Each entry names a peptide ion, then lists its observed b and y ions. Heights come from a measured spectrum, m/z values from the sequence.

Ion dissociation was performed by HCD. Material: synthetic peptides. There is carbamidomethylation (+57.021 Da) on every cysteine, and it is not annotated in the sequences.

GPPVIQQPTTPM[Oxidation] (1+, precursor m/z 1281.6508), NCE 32
263.106 <999> (y2)
720.404 <868> (b7)
562.254 <784> (y5)
464.287 <496> (b5)
351.203 <439> (b4)
592.345 <422> (b6)
1019.552 <344> (b10)
364.154 <194> (y3)
690.313 <168> (y6)
252.134 <168> (b3)
918.504 <74> (b9)
155.081 <64> (b2)
818.371 <56> (y7)

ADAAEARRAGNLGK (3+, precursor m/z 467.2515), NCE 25
627.321 <999> (b13^2)
607.342 <597> (y12^2)
664.855 <463> (y13^2)
598.810 <396> (b12^2)
147.113 <272> (y1)
187.071 <236> (b2)
471.783 <199> (y9^2)
571.823 <165> (y11^2)
542.268 <151> (b11^2)
204.134 <80> (y2)
258.108 <50> (b3)

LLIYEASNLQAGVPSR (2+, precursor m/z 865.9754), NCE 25
359.204 <999> (y3)
227.175 <253> (b2)
1028.548 <191> (y10)
1099.585 <190> (y11)
586.331 <173> (y6)
714.389 <167> (y7)
515.294 <159> (y5)
1391.691 <158> (y13)
340.259 <140> (b3)
1228.628 <132> (y12)
827.473 <84> (y8)
941.516 <83> (y9)
1017.562 <79> (b9)
1372.747 <66> (b13)
696.349 <53> (y13^2)
458.272 <52> (y4)
703.403 <49> (b6)
632.365 <45> (b5)
1216.657 <37> (b11)
1504.775 <35> (y14)
503.323 <32> (b4)
904.477 <32> (b8)
752.891 <31> (y14^2)
1145.620 <31> (b10)
1273.679 <26> (b12)
175.119 <23> (y1)
262.151 <12> (y2)
614.818 <8> (y12^2)
550.296 <2> (y11^2)

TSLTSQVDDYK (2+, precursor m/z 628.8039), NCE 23
955.437 <999> (y8)
854.389 <736> (y7)
534.764 <470> (y9^2)
1068.521 <441> (y9)
189.087 <329> (b2)
403.219 <262> (b4)
639.298 <199> (y5)
310.176 <189> (y2)
767.357 <187> (y6)
540.230 <168> (y4)
302.171 <140> (b3)
578.280 <73> (y10^2)
425.203 <72> (y3)
947.432 <67> (b9)
1155.553 <57> (y10)
717.378 <56> (b7)
147.113 <52> (y1)
618.309 <49> (b6)
478.222 <31> (y8^2)
832.405 <31> (b8)
490.251 <26> (b5)
1110.495 <23> (b10)
427.698 <13> (y7^2)

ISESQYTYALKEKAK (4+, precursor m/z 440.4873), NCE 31
526.311 <999> (y9^2)
475.787 <851> (y8^2)
607.843 <614> (y10^2)
603.382 <420> (y5)
787.504 <397> (y7)
394.255 <368> (y7^2)
147.113 <323> (y1)
716.466 <249> (y6)
475.287 <245> (y4)
715.388 <244> (y12^2)
201.123 <225> (b2)
417.198 <161> (b4)
218.150 <160> (y2)
358.737 <154> (y6^2)
545.257 <149> (b5)
950.567 <130> (y8)
330.166 <112> (b3)
346.245 <107> (y3)
302.195 <65> (y5^2)
1051.615 <38> (y9)
1214.678 <37> (y10)
317.527 <32> (y8^3)
771.396 <32> (b13^2)
405.564 <29> (y10^3)
671.872 <28> (y11^2)
351.210 <24> (y9^3)

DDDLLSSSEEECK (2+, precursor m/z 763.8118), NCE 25
955.367 <999> (y8)
346.088 <668> (b3)
459.172 <522> (b4)
1068.451 <411> (y9)
868.335 <318> (y7)
572.256 <226> (b5)
781.303 <153> (y6)
307.143 <101> (y2)
659.288 <84> (b6)
231.061 <66> (b2)
565.229 <63> (y4)
694.271 <58> (y5)
436.186 <48> (y3)
147.113 <46> (y1)
1181.535 <29> (y10)
746.320 <25> (b7)
591.271 <19> (y10^2)
534.729 <15> (y9^2)
648.785 <10> (y11^2)

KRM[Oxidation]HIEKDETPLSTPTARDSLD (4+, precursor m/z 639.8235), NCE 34
874.427 <999> (y8)
437.717 <729> (y8^2)
777.374 <328> (y7)
642.822 <327> (b10^2)
461.235 <271> (b11^3)
134.045 <205> (y1)
676.326 <174> (y6)
747.890 <147> (b12^2)
1062.506 <127> (y10)
498.929 <108> (b12^3)
341.694 <80> (b5^2)
592.298 <76> (b9^2)
569.298 <73> (b4)
791.406 <72> (b13^2)
975.474 <70> (y9)
406.216 <68> (b6^2)
527.777 <61> (b8^2)
841.930 <60> (b14^2)
488.241 <55> (y9^2)
682.382 <54> (b5)
605.289 <53> (y5)
811.424 <50> (b6)
527.940 <48> (b13^3)
428.884 <47> (b10^3)
687.349 <45> (y13^2)
691.348 <42> (b11^2)
247.129 <37> (y2)
636.825 <37> (y12^2)
285.203 <31> (b2)
285.152 <30> (b4^2)
770.722 <30> (b20^3)
470.263 <27> (b7^2)
588.299 <20> (y11^2)
561.623 <18> (b14^3)
432.239 <13> (b3)

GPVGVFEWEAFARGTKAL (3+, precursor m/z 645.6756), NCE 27
841.438 <999> (y15^2)
763.394 <861> (y13^2)
155.081 <619> (b2)
890.973 <330> (y16^2)
254.150 <240> (b3)
410.240 <237> (b5)
625.338 <213> (y11^2)
689.859 <196> (y12^2)
812.928 <186> (y14^2)
645.404 <181> (y6)
311.171 <170> (b4)
934.547 <125> (y9)
1063.589 <87> (y10)
132.102 <79> (y1)
863.510 <73> (y8)
1249.669 <71> (y11)
716.441 <62> (y7)
203.139 <57> (y2)
532.298 <53> (y10^2)
467.777 <44> (y9^2)
557.308 <39> (b6)
331.234 <35> (y3)
902.462 <28> (b17^2)
489.303 <21> (y5)
686.351 <21> (b7)
1378.711 <19> (y12)
866.944 <17> (b16^2)
432.259 <16> (y8^2)

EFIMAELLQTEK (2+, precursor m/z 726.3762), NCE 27
1062.550 <999> (y9)
931.509 <923> (y8)
277.118 <887> (b2)
860.472 <494> (y7)
390.202 <371> (b3)
1175.634 <334> (y10)
618.346 <265> (y5)
731.430 <241> (y6)
505.262 <226> (y4)
377.203 <192> (y3)
147.113 <101> (y1)
531.779 <61> (y9^2)
592.280 <53> (b5)
834.407 <47> (b7)
521.243 <37> (b4)
721.323 <34> (b6)

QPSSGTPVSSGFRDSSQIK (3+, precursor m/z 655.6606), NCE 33
704.365 <999> (y13^2)
655.839 <877> (y12^2)
147.113 <368> (y1)
783.400 <205> (y15^2)
870.432 <193> (y17^2)
1211.601 <128> (y11)
260.197 <108> (y2)
226.119 <102> (b2)
606.304 <102> (y11^2)
826.916 <86> (y16^2)
388.255 <73> (y3)
754.889 <69> (y14^2)
1037.537 <66> (y9)
562.320 <65> (y5)
644.818 <61> (b13^2)
754.373 <59> (b8)

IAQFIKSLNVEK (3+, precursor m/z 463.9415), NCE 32
638.867 <999> (y11^2)
817.478 <720> (y7)
689.383 <717> (y6)
539.319 <412> (y9^2)
930.562 <371> (y8)
1077.630 <338> (y9)
147.113 <337> (y1)
185.128 <293> (b2)
603.348 <210> (y10^2)
276.155 <194> (y2)
489.267 <179> (y4)
409.243 <152> (y7^2)
602.351 <123> (y5)
375.224 <103> (y3)
460.255 <91> (b4)
313.187 <91> (b3)
465.785 <77> (y8^2)
788.466 <39> (b7)
622.356 <22> (b11^2)
1015.594 <13> (b9)

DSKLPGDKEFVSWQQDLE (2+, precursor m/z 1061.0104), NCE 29
444.245 <999> (b4)
930.942 <447> (b16^2)
331.161 <325> (b3)
1216.621 <290> (b11)
504.230 <181> (y4)
987.484 <162> (b17^2)
632.289 <128> (y5)
873.428 <114> (b15^2)
261.145 <97> (y2)
809.399 <87> (b14^2)
713.346 <86> (b7)
1117.552 <85> (b10)
148.060 <80> (y1)
1003.497 <80> (y17^2)
905.400 <78> (y7)
1303.653 <76> (b12)
970.484 <73> (b9)
839.391 <73> (y14^2)
818.368 <67> (y6)
841.441 <58> (b8)
541.298 <54> (b5)
745.370 <53> (b13^2)
1408.674 <39> (y11)
1489.732 <32> (b13)
1004.468 <25> (y8)
376.171 <24> (y3)
203.066 <22> (b2)

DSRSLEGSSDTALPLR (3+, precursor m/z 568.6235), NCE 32
385.256 <999> (y3)
569.377 <679> (y5)
498.340 <664> (y4)
670.425 <343> (y6)
688.326 <330> (b6)
745.348 <242> (b7)
832.380 <236> (b8)
785.452 <208> (y7)
1034.438 <179> (b10)
559.283 <163> (b5)
175.119 <161> (y1)
568.247 <117> (b11^2)
919.412 <117> (b9)
193.132 <99> (y3^2)
1206.523 <97> (b12)
872.484 <94> (y8)
359.167 <49> (b3)
203.066 <48> (b2)
288.203 <41> (y2)
416.693 <39> (b8^2)
446.199 <39> (b4)
249.674 <39> (y4^2)
573.293 <38> (y11^2)
1135.486 <31> (b11)
344.667 <27> (b6^2)
373.177 <24> (b7^2)
517.723 <18> (b10^2)
335.716 <17> (y6^2)
603.765 <14> (b12^2)
959.516 <14> (y9)